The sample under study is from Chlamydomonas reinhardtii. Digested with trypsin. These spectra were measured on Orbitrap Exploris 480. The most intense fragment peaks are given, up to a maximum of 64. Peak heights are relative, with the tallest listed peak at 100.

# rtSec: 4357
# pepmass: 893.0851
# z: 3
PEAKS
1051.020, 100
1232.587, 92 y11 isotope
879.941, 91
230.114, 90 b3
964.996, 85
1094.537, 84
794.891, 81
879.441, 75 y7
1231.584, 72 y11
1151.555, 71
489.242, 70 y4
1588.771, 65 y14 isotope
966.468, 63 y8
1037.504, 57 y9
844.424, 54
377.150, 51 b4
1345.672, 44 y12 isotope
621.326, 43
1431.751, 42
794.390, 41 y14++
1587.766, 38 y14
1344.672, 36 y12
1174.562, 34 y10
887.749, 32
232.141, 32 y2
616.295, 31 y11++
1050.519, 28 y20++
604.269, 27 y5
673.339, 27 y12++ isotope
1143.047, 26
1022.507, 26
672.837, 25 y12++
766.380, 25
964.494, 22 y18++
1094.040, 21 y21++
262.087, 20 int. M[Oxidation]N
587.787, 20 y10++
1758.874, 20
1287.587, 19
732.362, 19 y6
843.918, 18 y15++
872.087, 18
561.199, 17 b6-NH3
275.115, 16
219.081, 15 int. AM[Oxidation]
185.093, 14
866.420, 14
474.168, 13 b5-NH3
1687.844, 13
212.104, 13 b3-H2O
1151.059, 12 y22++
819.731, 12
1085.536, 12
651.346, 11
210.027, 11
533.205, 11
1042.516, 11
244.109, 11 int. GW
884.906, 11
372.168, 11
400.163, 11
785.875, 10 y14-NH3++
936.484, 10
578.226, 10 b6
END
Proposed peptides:
- TGAM[Oxidation]NSGDGIAVGWLGHASFKDQEGR 99%
Calculated monoisotopic mass: 2676.2351 Da
Backbone bonds with an ion: 17 of 25
Organism: Chlamydomonas reinhardtii